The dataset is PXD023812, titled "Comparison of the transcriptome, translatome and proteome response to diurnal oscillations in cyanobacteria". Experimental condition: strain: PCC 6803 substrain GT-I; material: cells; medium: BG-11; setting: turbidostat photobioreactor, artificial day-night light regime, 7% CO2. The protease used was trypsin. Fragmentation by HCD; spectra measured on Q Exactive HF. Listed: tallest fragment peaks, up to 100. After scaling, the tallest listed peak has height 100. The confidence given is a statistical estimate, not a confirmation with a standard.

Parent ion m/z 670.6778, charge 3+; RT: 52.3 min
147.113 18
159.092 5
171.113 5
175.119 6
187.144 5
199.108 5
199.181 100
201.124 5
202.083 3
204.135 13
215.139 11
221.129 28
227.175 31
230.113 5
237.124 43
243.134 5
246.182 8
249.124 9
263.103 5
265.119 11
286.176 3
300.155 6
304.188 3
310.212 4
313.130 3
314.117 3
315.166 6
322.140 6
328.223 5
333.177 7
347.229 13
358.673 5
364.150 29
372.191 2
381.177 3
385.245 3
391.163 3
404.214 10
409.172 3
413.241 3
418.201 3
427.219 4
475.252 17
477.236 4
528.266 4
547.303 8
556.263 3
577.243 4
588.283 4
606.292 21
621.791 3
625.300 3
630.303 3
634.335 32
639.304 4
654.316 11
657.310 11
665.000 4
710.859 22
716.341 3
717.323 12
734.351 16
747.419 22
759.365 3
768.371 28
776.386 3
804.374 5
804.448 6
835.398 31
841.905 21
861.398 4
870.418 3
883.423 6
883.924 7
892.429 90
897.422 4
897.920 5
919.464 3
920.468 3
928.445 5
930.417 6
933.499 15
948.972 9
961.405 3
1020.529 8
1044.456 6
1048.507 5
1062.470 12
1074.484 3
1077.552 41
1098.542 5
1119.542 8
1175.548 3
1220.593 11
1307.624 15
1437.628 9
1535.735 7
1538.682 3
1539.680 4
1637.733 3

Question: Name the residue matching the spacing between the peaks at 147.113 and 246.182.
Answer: Difference 99.069, in line with valine (V) (residue mass 99.068).

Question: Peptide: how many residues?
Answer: 17 amino acid residues.

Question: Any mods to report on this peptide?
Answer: None.

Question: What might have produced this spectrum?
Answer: LITFDLSTAEDRWDTVK, 0.99

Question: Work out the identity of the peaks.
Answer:
| m/z | ion |
|---|---|
| 199.181 | a2 |
| 892.429 | y15++ |
| 227.175 | b2 |
| 364.150 | internal TFD |
| 768.371 | y13++ |
| 221.129 | internal TF-CO |
| 710.859 | y12++ |
| 841.905 | y14++ |
| 147.113 | y1 |
| 1307.624 | y11 |
| 347.229 | y3 |
| 215.139 | internal IT |
| 654.316 | y11++ |
| 1220.593 | y10 |
| 249.124 | internal TF |
| 948.972 | y16++ |
| 1119.542 | y9 |
| 246.182 | y2 |
| 883.924 | y15-NH3++ |
| 1535.735 | y13 |
| 883.423 | y15-H2O++ |
| 328.223 | b3 |
| 187.144 | internal IT-CO |
| 263.103 | internal FD |
| 201.124 | internal LS |
| 1048.507 | y8 |
| 159.092 | immonium W |
| 310.212 | b3-H2O |
| 665.000 | prec-NH3+++ |
| 477.236 | internal ITFD |
| 759.365 | y13-H2O++ |
| 920.468 | y7 isotope |
| 919.464 | y7 |